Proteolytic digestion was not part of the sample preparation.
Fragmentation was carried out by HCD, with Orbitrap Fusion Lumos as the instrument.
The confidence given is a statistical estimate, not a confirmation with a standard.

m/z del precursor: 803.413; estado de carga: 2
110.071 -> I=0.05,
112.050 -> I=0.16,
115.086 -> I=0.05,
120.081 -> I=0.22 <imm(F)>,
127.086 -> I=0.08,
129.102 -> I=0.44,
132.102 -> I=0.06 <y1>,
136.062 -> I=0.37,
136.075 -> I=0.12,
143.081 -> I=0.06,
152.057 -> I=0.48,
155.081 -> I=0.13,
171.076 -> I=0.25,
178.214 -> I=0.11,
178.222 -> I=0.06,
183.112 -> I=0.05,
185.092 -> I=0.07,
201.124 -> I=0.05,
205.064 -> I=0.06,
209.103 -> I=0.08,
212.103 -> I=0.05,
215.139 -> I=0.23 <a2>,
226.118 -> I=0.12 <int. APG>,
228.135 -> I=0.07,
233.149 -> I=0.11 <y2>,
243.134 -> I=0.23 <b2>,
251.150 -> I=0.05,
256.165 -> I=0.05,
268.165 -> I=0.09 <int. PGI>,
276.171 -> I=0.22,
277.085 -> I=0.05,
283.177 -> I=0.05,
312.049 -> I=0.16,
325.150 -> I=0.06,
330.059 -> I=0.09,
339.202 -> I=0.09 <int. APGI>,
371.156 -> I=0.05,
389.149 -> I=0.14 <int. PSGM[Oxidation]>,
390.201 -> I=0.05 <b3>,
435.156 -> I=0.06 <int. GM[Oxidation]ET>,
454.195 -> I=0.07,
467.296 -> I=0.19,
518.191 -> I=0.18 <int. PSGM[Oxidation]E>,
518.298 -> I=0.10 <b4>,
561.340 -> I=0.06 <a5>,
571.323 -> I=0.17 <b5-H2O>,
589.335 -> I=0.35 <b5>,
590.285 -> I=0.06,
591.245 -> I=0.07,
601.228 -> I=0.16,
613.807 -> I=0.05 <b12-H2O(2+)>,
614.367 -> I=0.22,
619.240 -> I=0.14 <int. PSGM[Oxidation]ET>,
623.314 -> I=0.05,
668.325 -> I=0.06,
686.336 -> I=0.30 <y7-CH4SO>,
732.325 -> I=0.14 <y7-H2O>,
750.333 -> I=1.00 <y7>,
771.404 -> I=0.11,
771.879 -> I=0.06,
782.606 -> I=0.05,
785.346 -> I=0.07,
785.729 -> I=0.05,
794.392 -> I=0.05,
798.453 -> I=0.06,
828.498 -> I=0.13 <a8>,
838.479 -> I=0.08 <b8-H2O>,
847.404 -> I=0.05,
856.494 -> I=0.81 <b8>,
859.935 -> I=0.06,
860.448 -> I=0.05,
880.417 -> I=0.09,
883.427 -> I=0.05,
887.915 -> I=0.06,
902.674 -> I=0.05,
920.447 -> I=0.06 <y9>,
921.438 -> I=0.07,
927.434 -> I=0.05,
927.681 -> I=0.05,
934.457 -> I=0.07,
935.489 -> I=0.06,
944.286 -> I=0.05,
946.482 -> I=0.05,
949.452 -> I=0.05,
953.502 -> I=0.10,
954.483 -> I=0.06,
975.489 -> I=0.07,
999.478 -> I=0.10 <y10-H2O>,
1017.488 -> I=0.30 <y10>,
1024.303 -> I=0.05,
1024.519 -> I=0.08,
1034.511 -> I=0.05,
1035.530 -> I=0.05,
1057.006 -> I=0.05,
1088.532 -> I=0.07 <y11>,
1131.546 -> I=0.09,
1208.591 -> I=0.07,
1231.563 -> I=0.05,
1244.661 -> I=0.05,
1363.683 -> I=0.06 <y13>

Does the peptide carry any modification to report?
Yes, it bears oxidation on M12.

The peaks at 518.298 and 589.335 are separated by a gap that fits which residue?
Between the peaks lies a gap of 71.037, matching alanine (A), for which the residue mass is 71.037.

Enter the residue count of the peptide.
It contains 15 residues.

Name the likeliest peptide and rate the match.
* LEFKAPGIPSGM[Oxidation]ETL - 0.99

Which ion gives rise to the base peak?
The ion y7 gives the peak at m/z 750.333; it corresponds to the last 7 residues (PSGMETL), charge 1+.

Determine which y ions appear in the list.
y1, y2, y7, y9, y10, y11 and y13.

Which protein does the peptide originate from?
Sulfotransferase 1A1 (SULT1A1, P50225), residues 82 to 96.

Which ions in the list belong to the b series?
b2, b3, b4, b5 and b8.